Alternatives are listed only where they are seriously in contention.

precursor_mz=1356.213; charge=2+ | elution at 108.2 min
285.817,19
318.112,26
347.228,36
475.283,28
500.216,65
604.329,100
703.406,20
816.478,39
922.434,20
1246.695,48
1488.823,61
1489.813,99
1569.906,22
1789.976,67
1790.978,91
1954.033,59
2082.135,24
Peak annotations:
347.228 y3
475.283 y4
604.329 y5
703.406 y6
816.478 y7
1246.695 y11
1488.823 y13
1789.976 y16
922.434 b8
500.216 b5-H2O
318.112 internal-MEG
1489.813 y13+i
1790.978 y16+i
Candidate: SIMEGIQYSTINKDTTLLVEQSIK
Reliability: 90%
Other contenders: none in contention
Elemental formula: C118H199N29O41S | Explained intensity: 85% | Bonds covered: 8 of 23 | Protein: Sugar ABC transporter substrate-binding protein (xylF, A0A4Y4BA09) | Measured neutral mass: 2710.411 Da | Order taken from the database: S1-Y8, S9-I11, N12-K13, D14-L17, S22-K24

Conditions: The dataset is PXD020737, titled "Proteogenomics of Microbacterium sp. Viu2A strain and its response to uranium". The sample was taken from Microbacterium sp. Conditions of this sample: strain: Viu2A. The proteins were cleaved with trypsin. Mass spectrometer used: Q Exactive HF.